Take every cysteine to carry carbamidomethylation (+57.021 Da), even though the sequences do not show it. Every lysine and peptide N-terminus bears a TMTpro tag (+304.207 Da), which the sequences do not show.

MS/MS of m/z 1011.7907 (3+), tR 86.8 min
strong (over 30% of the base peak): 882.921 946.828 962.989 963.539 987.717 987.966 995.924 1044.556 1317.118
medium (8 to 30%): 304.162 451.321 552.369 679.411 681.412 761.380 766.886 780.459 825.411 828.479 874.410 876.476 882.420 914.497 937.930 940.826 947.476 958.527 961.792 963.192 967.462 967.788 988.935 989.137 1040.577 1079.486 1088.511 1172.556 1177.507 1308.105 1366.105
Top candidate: NFITPYHENNNDNLS[+79.9663]DTLQDER (confidence 0.90)
PTMs: phosphorylation on S15
Chemical formula: C119[13C]7H191N34[15N]2O49P
Backbone bonds with an ion: 8 of 21
Protein match: Uncharacterized protein (PF3D7_0824800, Q8IB82)
Location: 624-645
Species: Plasmodium falciparum
Observed mass: 3032.350 Da
Ion assignments: 304.162 [y2], 761.380 [y6], 679.411 [b3], 780.459 [b4], 1040.577 [b6], 882.420 [b12++], 1079.486 [b15++], 1308.105 [b19++], 1172.556 [y10-H3PO4], 882.921 [b12++ 13C]

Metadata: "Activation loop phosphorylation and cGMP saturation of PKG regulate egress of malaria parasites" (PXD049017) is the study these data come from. The biological source of the sample is Plasmodium falciparum 3D7. Conditions of this sample: strain: 3D7; material: schizonts; treatment: compound 2 for 2 h then washout for 15 min; extract: phosphopeptides (SMOAC TiO2 and Fe-NTA), high pH reversed-phase fraction; tmt mix: PKG-GFP control, pkg T695A and pkg T695E lines (rapamycin treated), 3 biological x 2 technical replicates; fraction: 4. The proteins had been digested by trypsin. The peptide ions were fragmented by CID; the mass spectrometer was Orbitrap Eclipse.